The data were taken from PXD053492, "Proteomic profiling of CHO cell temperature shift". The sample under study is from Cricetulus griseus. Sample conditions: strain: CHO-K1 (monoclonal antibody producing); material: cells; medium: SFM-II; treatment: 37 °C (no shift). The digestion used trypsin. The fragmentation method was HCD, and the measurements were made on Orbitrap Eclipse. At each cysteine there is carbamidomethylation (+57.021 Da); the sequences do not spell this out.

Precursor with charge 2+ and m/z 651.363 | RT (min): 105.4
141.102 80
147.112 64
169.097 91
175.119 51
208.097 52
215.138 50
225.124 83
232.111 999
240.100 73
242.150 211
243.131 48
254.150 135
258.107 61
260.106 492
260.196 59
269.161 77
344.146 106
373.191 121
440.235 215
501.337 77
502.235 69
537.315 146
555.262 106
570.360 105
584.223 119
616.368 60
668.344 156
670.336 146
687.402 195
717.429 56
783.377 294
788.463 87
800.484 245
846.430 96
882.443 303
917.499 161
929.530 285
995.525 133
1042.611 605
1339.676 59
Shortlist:
* CVLELADQILK	0.90
Formula: C57H100N14O18S | Bond coverage: 8 of 10 | Precursor neutral mass: 1300.711 Da | Order taken from the database: C1-V2, Q8-I9
Fragment assignments:
y(1): 147.112
int(LE-CO): 215.138
int(LE-H2O): 225.124
a(2): 232.111
int(LE): 243.131
b(2): 260.106
y(2): 260.196
b(3): 373.191
y(4): 501.337
b(4): 502.235
y(5): 616.368
b(6)-H2O: 668.344
y(6): 687.402
b(7)-H2O: 783.377
y(7): 800.484
y(8): 929.530
y(9): 1042.611
Apparently also in the isolation window: LQQELDDLLVDLDHQR/3 at m/z 650.67, with y(1) 175.119, b(2) 242.150, y(3) 440.235, y(4) 555.262, y(7) 882.443, y(8) 995.525